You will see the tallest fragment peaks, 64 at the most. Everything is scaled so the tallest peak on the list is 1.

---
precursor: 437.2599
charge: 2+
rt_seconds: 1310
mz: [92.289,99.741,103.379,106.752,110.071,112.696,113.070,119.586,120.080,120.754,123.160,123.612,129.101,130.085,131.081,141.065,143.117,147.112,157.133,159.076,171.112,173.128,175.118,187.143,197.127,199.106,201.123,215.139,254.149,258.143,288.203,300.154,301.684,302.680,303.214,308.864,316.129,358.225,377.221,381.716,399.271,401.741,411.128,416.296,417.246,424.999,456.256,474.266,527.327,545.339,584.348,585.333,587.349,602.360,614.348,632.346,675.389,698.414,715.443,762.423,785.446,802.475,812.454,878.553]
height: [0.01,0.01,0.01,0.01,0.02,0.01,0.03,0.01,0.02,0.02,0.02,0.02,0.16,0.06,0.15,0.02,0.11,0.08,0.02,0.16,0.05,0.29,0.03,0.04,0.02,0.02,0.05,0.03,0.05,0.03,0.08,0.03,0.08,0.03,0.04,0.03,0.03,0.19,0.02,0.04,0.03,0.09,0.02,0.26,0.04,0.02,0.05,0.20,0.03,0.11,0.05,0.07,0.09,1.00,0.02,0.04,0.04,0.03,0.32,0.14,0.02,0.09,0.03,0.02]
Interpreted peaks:
147.11	y1
303.21	y2
416.30	y3
545.34	y4
602.36	y5
301.68	y5^2
715.44	y6
358.23	y6^2
802.48	y7
401.74	y7^2
159.08	b2
129.10	y1-H2O
130.09	y1-NH3
399.27	y3-NH3
527.33	y4-H2O
584.35	y5-H2O
585.33	y5-NH3
698.41	y6-NH3
785.45	y7-NH3
141.07	b2-H2O
254.15	b3-H2O
131.08	a2
143.12	int LG-CO
171.11	int LG
173.13	int SL-CO
201.12	int SL
258.14	int SLG
300.15	int LGE
456.26	int GEIR
Candidates:
* ASLGEIRK, 99%
Mods: none
Formula: C37H68N12O12
Calculated mass: 872.5080 Da
Precursor mass error: -3.1 ppm
Intensity explained: 74%
Cleavages seen: 7 of 7
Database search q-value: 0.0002
Organism: Flavobacterium johnsoniae
Order taken from the database: none

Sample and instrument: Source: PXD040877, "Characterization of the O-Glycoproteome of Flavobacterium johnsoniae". organism=Flavobacterium johnsoniae UW101. Sample details: strain: UW101; extract: SDS-PAGE gel bands, trypsin digest. For digestion, trypsin was used. Instrument | Orbitrap Fusion Lumos.